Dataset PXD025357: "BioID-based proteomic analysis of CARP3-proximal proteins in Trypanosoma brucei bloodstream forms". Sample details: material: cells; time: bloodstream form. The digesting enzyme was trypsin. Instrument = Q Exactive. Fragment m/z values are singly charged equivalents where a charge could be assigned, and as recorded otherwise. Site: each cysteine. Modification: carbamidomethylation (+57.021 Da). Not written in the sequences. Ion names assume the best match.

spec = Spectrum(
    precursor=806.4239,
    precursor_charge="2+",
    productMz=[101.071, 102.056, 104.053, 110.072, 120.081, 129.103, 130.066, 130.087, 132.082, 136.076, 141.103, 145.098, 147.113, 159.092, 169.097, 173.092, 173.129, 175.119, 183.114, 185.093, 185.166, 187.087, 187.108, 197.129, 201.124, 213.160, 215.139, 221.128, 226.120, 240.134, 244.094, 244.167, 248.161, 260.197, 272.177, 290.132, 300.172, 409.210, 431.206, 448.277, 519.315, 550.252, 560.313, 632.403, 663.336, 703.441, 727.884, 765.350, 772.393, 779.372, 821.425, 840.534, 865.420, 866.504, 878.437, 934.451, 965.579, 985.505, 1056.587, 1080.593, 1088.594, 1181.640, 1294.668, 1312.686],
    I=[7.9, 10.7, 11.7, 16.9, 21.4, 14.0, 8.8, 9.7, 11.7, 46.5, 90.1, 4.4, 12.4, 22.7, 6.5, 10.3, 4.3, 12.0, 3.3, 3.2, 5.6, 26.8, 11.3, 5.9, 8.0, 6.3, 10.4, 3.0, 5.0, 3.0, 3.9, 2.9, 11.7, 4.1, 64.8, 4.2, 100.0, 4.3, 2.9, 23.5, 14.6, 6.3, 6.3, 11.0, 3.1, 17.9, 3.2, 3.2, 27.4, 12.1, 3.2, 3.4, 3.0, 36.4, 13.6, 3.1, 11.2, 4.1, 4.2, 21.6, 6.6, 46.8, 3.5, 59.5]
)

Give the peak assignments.
mz,ion
147.113,y1
248.161,y2
448.277,y4
519.315,y5
632.403,y6
703.441,y7
866.504,y8
965.579,y9
1080.593,y10
1181.640,y11
1312.686,y12
300.172,b2
431.206,b3
129.103,y1-H2O
130.087,y1-NH3
1294.668,y12-H2O
272.177,a2
173.129,int SI-CO
183.114,int SI-H2O
197.129,int IT-H2O
201.124,int SI
215.139,int IT
104.053,imm. M
136.076,imm. Y
159.092,imm. W

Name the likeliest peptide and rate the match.
  LWMTDVYALASITK 99%

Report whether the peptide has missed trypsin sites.
Count: 0.